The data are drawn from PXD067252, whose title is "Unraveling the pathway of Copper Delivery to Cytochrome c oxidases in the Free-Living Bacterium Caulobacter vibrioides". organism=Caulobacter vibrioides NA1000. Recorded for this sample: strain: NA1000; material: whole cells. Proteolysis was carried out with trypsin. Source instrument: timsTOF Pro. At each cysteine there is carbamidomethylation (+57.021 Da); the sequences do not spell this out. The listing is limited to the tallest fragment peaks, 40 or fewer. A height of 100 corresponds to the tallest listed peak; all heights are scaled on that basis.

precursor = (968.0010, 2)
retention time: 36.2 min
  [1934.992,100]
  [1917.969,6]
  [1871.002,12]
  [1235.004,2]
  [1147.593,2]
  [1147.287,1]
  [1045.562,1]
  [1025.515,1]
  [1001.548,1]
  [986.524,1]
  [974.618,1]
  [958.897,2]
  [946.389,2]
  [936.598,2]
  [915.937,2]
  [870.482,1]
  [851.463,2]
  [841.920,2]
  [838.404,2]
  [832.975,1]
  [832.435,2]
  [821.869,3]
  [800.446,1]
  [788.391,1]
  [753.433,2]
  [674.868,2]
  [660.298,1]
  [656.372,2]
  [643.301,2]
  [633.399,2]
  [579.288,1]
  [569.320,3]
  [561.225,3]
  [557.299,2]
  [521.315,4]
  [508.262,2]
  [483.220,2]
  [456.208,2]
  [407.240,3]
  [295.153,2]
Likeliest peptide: WSGTEVKVDGQDLLIM(ox)K
How sure: 90%
Lower-ranked matches: none close
Formula: C85H139N21O28S | Bond coverage: 5 of 16 | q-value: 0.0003 | Protein's organism: Caulobacter vibrioides | Measured neutral mass: 1933.987 Da | Residues the ladder does not order: W1-E5, V8-D12, I15-K17
Labelled peaks:
  [1934.992,100] = precursor
  [1917.969,6] = ?
  [1871.002,12] = ?
  [1235.004,2] = ?
  [1147.593,2] = y10
  [1147.287,1] = ?
  [1045.562,1] = ?
  [1025.515,1] = ?
  [1001.548,1] = ?
  [986.524,1] = ?
  [974.618,1] = ?
  [958.897,2] = ?
  [946.389,2] = ?
  [936.598,2] = ?
  [915.937,2] = ?
  [870.482,1] = ?
  [851.463,2] = ?
  [841.920,2] = ?
  [838.404,2] = ?
  [832.975,1] = ?
  [832.435,2] = ?
  [821.869,3] = ?
  [800.446,1] = ?
  [788.391,1] = b7
  [753.433,2] = ?
  [674.868,2] = ?
  [660.298,1] = b6
  [656.372,2] = ?
  [643.301,2] = ?
  [633.399,2] = y5
  [579.288,1] = ?
  [569.320,3] = ?
  [561.225,3] = b5
  [557.299,2] = ?
  [521.315,4] = ?
  [508.262,2] = ?
  [483.220,2] = ?
  [456.208,2] = ?
  [407.240,3] = y3
  [295.153,2] = ?